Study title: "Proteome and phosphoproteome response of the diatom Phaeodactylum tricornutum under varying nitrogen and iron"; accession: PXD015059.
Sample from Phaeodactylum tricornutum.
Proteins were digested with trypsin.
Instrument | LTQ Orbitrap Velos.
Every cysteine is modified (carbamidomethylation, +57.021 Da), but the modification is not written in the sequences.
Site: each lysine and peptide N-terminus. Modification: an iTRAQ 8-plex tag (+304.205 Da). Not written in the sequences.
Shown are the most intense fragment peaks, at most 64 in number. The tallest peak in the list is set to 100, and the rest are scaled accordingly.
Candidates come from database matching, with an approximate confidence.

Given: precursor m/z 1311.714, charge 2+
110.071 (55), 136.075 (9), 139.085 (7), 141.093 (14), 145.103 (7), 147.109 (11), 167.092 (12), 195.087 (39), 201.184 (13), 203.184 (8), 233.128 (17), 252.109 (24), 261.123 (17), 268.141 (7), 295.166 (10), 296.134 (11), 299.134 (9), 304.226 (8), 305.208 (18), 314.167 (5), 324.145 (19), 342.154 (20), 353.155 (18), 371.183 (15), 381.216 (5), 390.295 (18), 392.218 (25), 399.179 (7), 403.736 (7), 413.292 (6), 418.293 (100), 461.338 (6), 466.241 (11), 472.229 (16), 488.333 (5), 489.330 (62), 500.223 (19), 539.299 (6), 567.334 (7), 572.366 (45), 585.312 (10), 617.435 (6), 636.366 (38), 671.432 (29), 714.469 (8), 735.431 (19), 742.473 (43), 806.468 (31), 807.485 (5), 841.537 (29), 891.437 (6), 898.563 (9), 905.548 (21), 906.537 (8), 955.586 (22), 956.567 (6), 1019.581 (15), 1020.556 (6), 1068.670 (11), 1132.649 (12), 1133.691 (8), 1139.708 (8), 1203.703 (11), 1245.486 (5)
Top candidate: LAM(+15.99)VAVGGIATQSVITGHGFPYI - 0.99
Modified residues: oxidation on M3 | Formula: C113[13C]7H192N29[15N]O33S | Explained intensity: 73% | From protein: Protein fucoxanthin chlorophyll a/c protein (Lhcr14, B7G503) | Species: Phaeodactylum tricornutum | Stretches of unproven order: T11-I15, T16-F20, Y22-I23
Fragment matches: b1 (418.293) | b2 (489.330) | Imm-H (110.071) | b3-CH4SO (572.366) | b5-CH4SO (742.473) | internal GH (195.087) | b3 (636.366) | b5 (806.468) | b6-CH4SO (841.537) | b4-CH4SO (671.432) | y3 (392.218) | internal GHG (252.109) | b8-CH4SO (955.586) | b6 (905.548) | internal HGF (342.154) | b4 (735.431) | internal TGHG (353.155) | a1 (390.295) | internal PY (261.123) | internal PY-CO (233.128) | b8 (1019.581) | internal GH-CO (167.092) | b9 (1132.649) | b9-CH4SO (1068.670) | b10 (1203.703) | internal TGH (296.134) | y2 (295.166) | Imm-Y (136.075) | b7-CH4SO (898.563) | b10-CH4SO (1139.708) | y8 (891.437) | a2 (461.338)